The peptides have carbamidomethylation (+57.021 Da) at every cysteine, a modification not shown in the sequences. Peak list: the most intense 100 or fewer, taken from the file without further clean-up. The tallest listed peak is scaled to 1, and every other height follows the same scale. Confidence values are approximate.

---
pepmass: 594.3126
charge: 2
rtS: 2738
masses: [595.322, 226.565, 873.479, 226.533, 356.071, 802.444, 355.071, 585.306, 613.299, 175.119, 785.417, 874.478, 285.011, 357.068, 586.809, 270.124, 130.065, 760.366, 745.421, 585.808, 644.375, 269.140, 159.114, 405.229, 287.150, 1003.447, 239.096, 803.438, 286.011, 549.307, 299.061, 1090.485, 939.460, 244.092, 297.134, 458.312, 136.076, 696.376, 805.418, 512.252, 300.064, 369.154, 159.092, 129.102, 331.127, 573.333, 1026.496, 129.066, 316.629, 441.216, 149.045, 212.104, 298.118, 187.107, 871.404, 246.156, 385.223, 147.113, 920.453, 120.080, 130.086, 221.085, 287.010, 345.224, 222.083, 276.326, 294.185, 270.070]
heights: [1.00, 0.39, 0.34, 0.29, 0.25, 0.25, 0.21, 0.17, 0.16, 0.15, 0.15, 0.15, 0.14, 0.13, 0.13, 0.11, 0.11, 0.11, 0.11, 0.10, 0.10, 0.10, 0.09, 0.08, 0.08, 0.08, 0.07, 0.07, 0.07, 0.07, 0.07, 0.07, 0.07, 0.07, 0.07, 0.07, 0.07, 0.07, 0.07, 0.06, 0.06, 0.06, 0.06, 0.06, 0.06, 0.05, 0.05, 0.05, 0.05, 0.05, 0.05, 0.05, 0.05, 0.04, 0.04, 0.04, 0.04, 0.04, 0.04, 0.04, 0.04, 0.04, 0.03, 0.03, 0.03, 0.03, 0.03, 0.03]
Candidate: QWAGTADIVAR
Confidence in the match: 0.99
Calculated monoisotopic mass: 1186.6095 Da
Precursor mass error: +1.0 ppm
Source protein: NADP-dependent oxidoreductase domain-containing protein (FOMPIDRAFT_1026254, S8EXJ8)
Location: 268-278
Neutral mass: 1186.611 Da
Identified fragments: y9 at 873.479 | y8 at 802.444 | parent-18(2+) at 585.306 | y1 at 175.119 | y8-17 at 785.417 | y9 iso1 at 874.478 | y7 at 745.421 | parent-18(2+) iso1 at 585.808 | y6 at 644.375 | a2 at 287.150 | b2-18 at 297.134 | y4 at 458.312 | b3-17 at 369.154 | immonium W at 159.092 | y5 at 573.333 | b2-17 at 298.118 | y2 at 246.156 | y3 at 345.224
Apparently also in the isolation window: VSDQFTAM(ox)FK (2+, m/z 595.28): y1 at 147.113 | b2 at 187.107 | y3 at 441.216 | y4 at 512.252 | y5 at 613.299 | y6 at 760.366 | y9 at 1090.485

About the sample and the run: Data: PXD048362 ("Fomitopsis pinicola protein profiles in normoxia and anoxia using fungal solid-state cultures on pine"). The biological material was derived from Fomitopsis pinicola. The proteins had been digested by trypsin. The peptides were measured on Orbitrap Exploris 480.